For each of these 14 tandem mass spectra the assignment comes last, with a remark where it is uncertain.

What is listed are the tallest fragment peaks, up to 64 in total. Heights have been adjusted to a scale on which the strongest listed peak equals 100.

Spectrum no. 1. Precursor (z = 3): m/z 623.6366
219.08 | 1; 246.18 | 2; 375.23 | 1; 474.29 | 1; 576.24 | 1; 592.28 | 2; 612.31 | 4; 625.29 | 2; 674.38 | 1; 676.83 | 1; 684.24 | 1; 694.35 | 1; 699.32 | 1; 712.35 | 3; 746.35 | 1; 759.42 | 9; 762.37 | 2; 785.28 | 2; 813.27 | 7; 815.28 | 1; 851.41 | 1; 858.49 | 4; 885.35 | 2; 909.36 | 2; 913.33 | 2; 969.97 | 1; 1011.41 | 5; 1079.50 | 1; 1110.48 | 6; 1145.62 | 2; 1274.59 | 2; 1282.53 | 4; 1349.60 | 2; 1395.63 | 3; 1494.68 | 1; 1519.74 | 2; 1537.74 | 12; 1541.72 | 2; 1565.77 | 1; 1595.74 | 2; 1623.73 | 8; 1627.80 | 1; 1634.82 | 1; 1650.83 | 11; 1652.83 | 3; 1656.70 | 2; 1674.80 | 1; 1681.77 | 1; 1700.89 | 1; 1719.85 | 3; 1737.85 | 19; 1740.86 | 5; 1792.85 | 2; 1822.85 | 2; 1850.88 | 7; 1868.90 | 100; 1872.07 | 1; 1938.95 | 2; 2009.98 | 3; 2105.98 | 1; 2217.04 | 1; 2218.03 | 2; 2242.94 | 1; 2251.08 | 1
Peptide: MSINAEEVVVGDLVEVK and a calcium ion in place of two protons (+37.947 Da), position not fixed by the fragments
Probability correct: 0.90
Source protein: Sodium/potassium-transporting ATPase subunit alpha-1 (ATP1A1, P05023)
Marked peaks: 246.18 y2, 375.23 y3, 474.29 y4, 759.42 y7, 858.49 y8, 612.31 y11²⁺, 676.83 y12²⁺, 712.35 y13²⁺, 1537.74 y14, 1650.83 y15, 1737.85 y16, 219.08 b2, 813.27 b7, 1011.41 b9, 1110.48 b10, 1282.53 b12, 1395.63 b13, 1494.68 b14, 1623.73 b15, 1519.74 y14-H2O, 1719.85 y16-H2O, 785.28 a7, 1868.90 precursor

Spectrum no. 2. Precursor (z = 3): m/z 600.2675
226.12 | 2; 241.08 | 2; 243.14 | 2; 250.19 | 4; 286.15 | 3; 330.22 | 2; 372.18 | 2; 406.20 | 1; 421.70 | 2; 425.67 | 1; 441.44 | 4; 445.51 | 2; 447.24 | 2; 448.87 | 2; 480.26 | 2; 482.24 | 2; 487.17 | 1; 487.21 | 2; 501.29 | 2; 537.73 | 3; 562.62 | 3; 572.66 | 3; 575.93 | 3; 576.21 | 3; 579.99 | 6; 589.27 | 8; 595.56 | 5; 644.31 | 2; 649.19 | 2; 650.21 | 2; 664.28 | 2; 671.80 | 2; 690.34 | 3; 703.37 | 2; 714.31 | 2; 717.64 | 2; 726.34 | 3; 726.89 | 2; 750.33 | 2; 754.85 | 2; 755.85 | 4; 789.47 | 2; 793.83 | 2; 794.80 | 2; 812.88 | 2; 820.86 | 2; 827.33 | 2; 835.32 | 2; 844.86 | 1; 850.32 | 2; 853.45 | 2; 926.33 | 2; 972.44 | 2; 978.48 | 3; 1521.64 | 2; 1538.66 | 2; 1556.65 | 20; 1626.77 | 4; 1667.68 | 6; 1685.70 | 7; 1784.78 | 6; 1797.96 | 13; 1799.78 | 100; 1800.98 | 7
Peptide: no confident match

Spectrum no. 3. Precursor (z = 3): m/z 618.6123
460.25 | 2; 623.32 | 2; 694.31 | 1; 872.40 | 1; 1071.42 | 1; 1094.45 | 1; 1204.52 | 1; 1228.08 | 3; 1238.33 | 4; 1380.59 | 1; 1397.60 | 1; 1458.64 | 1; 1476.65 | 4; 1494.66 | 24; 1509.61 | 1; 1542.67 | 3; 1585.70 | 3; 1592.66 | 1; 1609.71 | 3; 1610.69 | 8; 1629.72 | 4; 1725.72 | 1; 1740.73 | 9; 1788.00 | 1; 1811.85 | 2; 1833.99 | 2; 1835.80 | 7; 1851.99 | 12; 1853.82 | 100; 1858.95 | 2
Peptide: IMDPNIVGSEHYDVAR plus a calcium ion in place of two protons (+37.947 Da), site not determined
Probability correct: 0.90
Source protein: ATP synthase F(1) complex subunit beta, mitochondrial (ATP5F1B, P06576)
Marked peaks: 460.25 y4, 623.32 y5, 1071.42 y9, 1397.60 y12, 1494.66 y13, 1740.73 y15, 1094.45 b10, 1509.61 b13, 1380.59 y12-NH3, 1476.65 y13-H2O, 1592.66 y14-NH3, 1853.82 precursor

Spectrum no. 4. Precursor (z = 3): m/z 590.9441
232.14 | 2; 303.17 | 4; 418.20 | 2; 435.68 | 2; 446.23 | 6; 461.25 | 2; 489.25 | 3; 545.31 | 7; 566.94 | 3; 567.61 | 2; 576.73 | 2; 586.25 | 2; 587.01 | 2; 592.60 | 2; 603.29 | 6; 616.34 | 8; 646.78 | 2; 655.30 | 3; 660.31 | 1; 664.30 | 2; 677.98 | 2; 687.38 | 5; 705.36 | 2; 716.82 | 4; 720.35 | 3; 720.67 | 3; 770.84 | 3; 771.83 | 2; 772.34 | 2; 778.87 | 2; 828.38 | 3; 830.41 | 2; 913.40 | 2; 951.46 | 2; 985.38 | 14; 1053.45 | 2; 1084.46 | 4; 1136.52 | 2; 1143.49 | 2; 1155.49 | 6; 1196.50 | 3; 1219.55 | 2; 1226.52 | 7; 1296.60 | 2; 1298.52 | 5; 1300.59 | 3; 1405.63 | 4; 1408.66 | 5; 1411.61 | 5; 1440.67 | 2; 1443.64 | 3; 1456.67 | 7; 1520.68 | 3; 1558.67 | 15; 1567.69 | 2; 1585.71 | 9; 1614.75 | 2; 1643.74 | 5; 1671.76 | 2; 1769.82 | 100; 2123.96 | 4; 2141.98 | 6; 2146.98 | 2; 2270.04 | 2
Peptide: VIFLEDDDVAAVVDGR with a calcium ion in place of two protons (+37.947 Da) (unlocalised)
Probability correct: 0.90
Source protein: Glutamine--fructose-6-phosphate aminotransferase [isomerizing] 1 (GFPT1, Q06210)
Marked peaks: 446.23 y4, 545.31 y5, 616.34 y6, 687.38 y7, 1298.52 y12, 1411.61 y13, 1558.67 y14, 1671.76 y15, 985.38 b8, 1084.46 b9, 1155.49 b10, 1226.52 b11, 576.73 y11-NH3²⁺, 770.84 y14-H2O²⁺

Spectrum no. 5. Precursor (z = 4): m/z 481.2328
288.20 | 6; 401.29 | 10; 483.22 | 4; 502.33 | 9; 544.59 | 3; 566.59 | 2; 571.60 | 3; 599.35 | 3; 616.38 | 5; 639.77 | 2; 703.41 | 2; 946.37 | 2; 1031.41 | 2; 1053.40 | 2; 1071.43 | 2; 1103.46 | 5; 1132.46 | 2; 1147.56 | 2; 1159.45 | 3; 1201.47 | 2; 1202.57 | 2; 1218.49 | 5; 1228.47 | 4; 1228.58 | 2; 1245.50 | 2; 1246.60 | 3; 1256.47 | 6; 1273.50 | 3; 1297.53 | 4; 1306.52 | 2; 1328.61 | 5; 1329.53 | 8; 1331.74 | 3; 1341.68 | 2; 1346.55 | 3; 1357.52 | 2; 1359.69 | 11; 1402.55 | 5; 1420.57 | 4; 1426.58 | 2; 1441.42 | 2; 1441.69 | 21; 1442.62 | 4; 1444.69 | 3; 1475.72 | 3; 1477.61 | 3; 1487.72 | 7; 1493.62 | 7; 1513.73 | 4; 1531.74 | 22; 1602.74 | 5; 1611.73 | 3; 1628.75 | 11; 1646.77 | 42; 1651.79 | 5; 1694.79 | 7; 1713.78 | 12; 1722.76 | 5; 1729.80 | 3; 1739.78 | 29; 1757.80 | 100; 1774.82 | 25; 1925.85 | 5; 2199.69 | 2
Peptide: not identified

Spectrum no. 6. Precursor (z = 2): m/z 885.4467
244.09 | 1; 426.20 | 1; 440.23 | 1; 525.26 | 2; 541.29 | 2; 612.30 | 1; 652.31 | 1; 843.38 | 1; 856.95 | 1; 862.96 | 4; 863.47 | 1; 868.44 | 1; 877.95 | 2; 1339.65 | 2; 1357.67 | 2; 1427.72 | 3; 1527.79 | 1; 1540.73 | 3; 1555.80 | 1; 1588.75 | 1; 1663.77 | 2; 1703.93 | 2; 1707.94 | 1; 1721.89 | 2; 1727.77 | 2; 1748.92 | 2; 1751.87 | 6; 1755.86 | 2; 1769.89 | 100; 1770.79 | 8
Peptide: ENVSLSQQLTETQHR
Probability correct: 0.90
Backbone bonds with an ion: 4 of 14 | Source protein: Golgin subfamily A member 3 (GOLGA3, Q08378) | Stretches of unproven order: E1-N2, S4-E11, Q13-R15
Marked peaks: 440.23 y3, 541.29 y4, 1427.72 y12, 244.09 b2, 652.31 y5-H2O, 525.26 b5-H2O, 612.30 b6-H2O, 1769.89 precursor

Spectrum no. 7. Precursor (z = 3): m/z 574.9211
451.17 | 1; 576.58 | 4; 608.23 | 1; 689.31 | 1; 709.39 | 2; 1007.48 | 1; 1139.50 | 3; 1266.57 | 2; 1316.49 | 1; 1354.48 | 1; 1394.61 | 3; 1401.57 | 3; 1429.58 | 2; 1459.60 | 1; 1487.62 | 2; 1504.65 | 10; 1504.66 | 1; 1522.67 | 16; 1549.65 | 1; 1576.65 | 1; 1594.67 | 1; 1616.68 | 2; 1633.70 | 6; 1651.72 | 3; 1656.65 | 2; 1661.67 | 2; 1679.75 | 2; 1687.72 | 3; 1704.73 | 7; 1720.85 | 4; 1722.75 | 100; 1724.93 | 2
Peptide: AEQEEEFISNTLFK and a calcium ion in place of two protons (+37.947 Da), position not fixed by the fragments
Probability correct: 0.90
Source protein: Coiled-coil domain-containing protein 6 (CCDC6, Q16204)
Marked peaks: 709.39 y6, 1394.61 y11, 1522.67 y12, 1651.72 y13, 1316.49 b11, 1429.58 b12, 1576.65 b13, 689.31 y11-NH3²⁺, 1504.66 y12-H2O, 1633.70 y13-H2O, 1722.75 precursor

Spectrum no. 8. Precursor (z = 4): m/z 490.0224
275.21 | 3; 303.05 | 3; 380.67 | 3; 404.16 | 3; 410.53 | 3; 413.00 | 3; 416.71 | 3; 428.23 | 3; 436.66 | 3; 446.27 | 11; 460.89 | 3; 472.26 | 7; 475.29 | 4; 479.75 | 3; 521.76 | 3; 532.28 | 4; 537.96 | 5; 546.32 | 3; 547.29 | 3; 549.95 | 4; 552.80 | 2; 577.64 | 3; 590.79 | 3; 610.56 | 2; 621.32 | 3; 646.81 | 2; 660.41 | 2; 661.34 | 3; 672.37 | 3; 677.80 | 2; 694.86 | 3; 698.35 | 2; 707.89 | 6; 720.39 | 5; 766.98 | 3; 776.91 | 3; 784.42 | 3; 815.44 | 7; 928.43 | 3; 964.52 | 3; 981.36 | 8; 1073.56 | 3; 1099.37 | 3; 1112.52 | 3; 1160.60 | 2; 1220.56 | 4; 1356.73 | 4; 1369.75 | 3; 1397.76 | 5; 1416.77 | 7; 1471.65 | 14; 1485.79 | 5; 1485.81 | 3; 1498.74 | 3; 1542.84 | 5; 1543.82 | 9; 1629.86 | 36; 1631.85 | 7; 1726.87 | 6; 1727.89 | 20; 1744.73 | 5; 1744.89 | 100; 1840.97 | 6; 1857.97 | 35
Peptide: VLDSGAPIKIPVGPETLGR with a potassium ion in place of a proton (+37.956 Da) (unlocalised)
Probability correct: 0.40
Alternative assignments: something unlisted - 0.60
Marked peaks: 446.27 y4, 707.89 y13²⁺, 472.26 y13³⁺, 1485.81 y14, 1542.84 y15, 1629.86 y16, 815.44 y16²⁺, 1744.89 y17, 1857.97 y18, 546.32 b11²⁺, 1397.76 y13-NH3, 1726.87 y17-H2O

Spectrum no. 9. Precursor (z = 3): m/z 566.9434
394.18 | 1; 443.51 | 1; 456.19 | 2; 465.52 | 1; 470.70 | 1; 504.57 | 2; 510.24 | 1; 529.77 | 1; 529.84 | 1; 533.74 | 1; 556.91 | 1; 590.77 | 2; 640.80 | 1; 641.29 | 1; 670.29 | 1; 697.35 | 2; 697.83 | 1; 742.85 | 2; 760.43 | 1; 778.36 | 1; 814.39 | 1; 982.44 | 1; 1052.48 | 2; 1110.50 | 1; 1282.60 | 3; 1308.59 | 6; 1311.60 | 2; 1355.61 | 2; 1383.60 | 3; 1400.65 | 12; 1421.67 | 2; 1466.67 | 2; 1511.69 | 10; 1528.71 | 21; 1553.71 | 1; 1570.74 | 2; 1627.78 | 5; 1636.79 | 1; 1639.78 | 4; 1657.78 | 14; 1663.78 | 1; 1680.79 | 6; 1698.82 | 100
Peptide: AVQTLQMELQQIMK and a calcium ion in place of two protons (+37.947 Da), position not fixed by the fragments
Probability correct: 0.90
Source protein: Glutamine--fructose-6-phosphate aminotransferase [isomerizing] 1 (GFPT1, Q06210)
Marked peaks: 760.43 y6, 1400.65 y11, 1528.71 y12, 510.24 y12³⁺, 1627.78 y13, 814.39 y13²⁺, 1052.48 b9, 1308.59 b11, 1421.67 b12, 1511.69 y12-NH3, 1698.82 precursor

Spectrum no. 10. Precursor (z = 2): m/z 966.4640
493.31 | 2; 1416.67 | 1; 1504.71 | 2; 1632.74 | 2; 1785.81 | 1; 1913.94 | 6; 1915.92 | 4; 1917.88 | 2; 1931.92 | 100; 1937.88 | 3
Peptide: WLESHQDADIEDFKAK
Probability correct: 0.90
Backbone bonds with an ion: 4 of 15 | Source protein: Endoplasmic reticulum chaperone BiP (HSPA5, P11021) | Stretches of unproven order: W1-L2, E3-S4, H5-D12, F13-A15
Marked peaks: 493.31 y4, 1416.67 y12, 1632.74 y14, 1785.81 b15, 1931.92 precursor

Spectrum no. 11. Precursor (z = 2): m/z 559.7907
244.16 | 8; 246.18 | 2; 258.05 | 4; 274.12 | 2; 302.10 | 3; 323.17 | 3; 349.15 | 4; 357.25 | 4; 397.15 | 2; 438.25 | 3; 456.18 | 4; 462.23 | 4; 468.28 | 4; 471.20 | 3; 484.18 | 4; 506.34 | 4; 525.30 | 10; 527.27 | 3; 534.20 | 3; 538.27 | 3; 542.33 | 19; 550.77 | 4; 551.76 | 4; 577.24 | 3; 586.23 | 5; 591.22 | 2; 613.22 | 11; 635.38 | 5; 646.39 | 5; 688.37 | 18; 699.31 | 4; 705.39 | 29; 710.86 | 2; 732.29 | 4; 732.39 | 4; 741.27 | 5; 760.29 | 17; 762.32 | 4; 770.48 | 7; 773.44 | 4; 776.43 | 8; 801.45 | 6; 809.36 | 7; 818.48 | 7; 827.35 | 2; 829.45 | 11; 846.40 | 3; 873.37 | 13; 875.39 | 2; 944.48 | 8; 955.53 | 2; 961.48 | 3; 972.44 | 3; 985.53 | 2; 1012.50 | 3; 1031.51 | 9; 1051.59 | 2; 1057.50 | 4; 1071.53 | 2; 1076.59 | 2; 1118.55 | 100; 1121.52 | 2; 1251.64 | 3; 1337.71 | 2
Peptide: AS[Dehydrated]C[Carbamidomethyl]LYGQLPK
Probability correct: 0.90
Backbone bonds with an ion: 6 of 9 | Source protein: Glutathione S-transferase P (GSTP1, P09211) | Stretches of unproven order: A1-C3, G6-Q7
Marked peaks: 244.16 y2, 357.25 y3, 542.33 y5, 705.39 y6, 818.48 y7, 577.24 b5, 762.32 b7, 875.39 b8, 972.44 b9, 468.28 y4-NH3, 525.30 y5-NH3, 688.37 y6-NH3, 801.45 y7-NH3, 961.48 y8-NH3, 550.77 precursor-H2O²⁺, 349.15 internal YGQ, 462.23 internal LYGQ

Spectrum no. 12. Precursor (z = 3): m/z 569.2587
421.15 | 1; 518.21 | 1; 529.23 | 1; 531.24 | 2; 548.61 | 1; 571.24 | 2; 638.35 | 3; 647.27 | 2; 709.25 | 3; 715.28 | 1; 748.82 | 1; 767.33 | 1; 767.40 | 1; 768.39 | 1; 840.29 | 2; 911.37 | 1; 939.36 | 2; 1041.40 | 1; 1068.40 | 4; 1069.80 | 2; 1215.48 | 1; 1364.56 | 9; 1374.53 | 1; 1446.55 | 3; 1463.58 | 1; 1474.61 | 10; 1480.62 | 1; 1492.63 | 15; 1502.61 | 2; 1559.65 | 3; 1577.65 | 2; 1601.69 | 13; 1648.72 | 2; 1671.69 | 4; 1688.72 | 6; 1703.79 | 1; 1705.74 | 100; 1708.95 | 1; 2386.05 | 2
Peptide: NVQAEEMVEFSSGLK with a potassium ion in place of a proton (+37.956 Da); the site is not settled
Probability correct: 0.90
Source protein: ATP synthase F(1) complex subunit alpha, mitochondrial (ATP5F1A, P25705)
Marked peaks: 638.35 y6, 767.40 y7, 647.27 y11²⁺, 1364.56 y12, 1492.63 y13, 531.24 y14³⁺, 709.25 b6, 840.29 b7, 939.36 b8, 1068.40 b9, 1215.48 b10, 1446.55 b13, 1559.65 b14, 1474.61 y13-H2O, 911.37 a8, 1705.74 precursor

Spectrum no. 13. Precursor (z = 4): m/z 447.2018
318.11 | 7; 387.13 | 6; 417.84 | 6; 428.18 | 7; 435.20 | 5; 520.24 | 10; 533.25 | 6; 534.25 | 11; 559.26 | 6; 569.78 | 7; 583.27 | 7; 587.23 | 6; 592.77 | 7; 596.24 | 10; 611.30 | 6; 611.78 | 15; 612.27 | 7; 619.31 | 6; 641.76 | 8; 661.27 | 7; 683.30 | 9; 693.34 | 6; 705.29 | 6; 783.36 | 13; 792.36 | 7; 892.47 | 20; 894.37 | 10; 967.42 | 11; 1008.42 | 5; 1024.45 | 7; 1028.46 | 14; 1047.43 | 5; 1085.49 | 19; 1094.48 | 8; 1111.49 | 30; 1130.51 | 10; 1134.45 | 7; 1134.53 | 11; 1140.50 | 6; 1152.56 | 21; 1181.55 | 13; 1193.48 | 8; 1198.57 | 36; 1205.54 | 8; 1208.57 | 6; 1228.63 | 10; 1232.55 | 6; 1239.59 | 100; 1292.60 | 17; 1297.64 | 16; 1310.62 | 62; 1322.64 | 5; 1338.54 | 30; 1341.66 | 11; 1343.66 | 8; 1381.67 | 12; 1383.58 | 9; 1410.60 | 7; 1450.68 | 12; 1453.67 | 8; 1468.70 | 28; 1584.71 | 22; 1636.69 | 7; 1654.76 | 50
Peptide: MADSAASLEQQLEQVK with a calcium ion in place of two protons (+37.947 Da) (unlocalised)
Probability correct: 0.90
Source protein: Golgin subfamily A member 3 (GOLGA3, Q08378)
Marked peaks: 520.24 y8²⁺, 1152.56 y9, 1239.59 y10, 1310.62 y11, 1381.67 y12, 1468.70 y13, 792.36 y14²⁺, 1654.76 y15, 318.11 b3, 611.30 y10-H2O²⁺, 611.78 y10-NH3²⁺, 1292.60 y11-H2O, 1450.68 y13-H2O, 783.36 y14-H2O²⁺, 387.13 b4-H2O

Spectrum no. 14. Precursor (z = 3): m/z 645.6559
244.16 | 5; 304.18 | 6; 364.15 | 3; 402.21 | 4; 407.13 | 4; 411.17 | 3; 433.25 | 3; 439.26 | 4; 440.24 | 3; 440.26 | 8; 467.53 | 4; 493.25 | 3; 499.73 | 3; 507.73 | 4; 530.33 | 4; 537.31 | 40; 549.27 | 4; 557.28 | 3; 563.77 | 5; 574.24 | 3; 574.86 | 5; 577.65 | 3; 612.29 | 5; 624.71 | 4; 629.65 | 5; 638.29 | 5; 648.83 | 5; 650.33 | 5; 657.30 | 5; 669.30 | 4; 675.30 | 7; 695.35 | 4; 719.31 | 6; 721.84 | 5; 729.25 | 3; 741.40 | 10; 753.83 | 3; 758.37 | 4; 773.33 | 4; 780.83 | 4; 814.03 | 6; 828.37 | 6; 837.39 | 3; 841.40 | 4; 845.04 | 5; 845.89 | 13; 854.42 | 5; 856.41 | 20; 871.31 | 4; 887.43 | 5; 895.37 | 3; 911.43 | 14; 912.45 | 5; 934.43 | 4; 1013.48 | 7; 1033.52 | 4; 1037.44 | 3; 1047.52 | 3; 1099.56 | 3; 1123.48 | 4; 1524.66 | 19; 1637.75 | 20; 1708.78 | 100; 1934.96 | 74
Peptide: LIALSIDSVEDHLAWSK and a calcium ion in place of two protons (+37.947 Da), position not fixed by the fragments
Probability correct: 0.40
Alternative assignments: something unlisted - 0.60
Marked peaks: 741.40 y6, 719.31 y12²⁺, 1524.66 y13, 1637.75 y14, 1708.78 y15, 911.43 y16²⁺, 758.37 b14²⁺, 402.21 y3-H2O, 753.83 y13-H2O²⁺, 845.89 y15-H2O²⁺, 657.30 b12-H2O²⁺, 1934.96 precursor

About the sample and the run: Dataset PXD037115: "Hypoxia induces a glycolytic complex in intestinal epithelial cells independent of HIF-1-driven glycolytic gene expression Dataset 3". Source organism: Homo sapiens. The digestion used trypsin. Spectra from Q Exactive. Fragments with a clear isotope pattern were recalculated as singly charged ions.